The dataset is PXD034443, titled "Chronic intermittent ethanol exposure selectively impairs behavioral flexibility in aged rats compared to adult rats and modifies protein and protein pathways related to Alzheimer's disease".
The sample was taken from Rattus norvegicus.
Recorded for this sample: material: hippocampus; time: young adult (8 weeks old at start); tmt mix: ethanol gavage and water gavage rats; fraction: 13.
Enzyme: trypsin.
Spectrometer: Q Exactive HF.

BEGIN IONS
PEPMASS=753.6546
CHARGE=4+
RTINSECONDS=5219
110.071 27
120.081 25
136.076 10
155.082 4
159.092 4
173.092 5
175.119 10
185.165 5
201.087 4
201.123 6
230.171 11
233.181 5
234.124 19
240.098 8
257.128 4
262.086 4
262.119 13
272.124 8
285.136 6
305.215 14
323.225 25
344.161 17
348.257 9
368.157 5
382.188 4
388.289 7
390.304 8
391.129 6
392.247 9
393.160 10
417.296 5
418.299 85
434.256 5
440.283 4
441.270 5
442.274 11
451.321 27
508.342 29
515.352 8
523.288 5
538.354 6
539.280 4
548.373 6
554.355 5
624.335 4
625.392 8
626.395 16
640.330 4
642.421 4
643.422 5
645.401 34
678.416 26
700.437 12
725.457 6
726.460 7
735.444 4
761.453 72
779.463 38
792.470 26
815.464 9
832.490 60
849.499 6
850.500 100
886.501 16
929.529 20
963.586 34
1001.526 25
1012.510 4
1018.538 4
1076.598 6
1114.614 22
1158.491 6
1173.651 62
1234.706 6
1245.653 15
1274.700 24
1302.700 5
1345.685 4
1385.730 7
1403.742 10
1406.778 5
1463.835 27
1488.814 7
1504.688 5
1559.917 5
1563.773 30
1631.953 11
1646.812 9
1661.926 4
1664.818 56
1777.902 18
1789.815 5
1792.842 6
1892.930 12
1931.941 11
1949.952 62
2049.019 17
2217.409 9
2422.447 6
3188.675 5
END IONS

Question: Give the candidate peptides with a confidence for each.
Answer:
  (+304.21)-IPYTALVGDITC(+57.02)ETPFHFHGK(+304.21) | 0.99

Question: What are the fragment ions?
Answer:
451.321 y1
508.342 y2
645.401 y3
792.470 y4
929.529 y5
1076.598 y6
1173.651 y7
1274.700 y8
1403.742 y9
1563.773 y10
1664.818 y11
1777.902 y12
1892.930 y13
1949.952 y14
2049.019 y15
418.299 b1
515.352 b2
678.416 b3
779.463 b4
850.500 b5
963.586 b6
1234.706 b9
1385.730 y9-H2O
1646.812 y11-H2O
1931.941 y14-H2O
761.453 b4-H2O
832.490 b5-H2O
390.304 a1
155.082 TA-H2O internal
173.092 TA internal
262.086 TC(+57.02) internal
272.124 VGD internal
285.136 FH internal
382.188 PFH internal
391.129 TC(+57.02)E internal
110.071 immonium H
120.081 immonium F
136.076 immonium Y
305.215 intact tag

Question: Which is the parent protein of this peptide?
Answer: SLIT and NTRK-like family, member 3 (Slitrk3, D4A062), residues 250 to 270.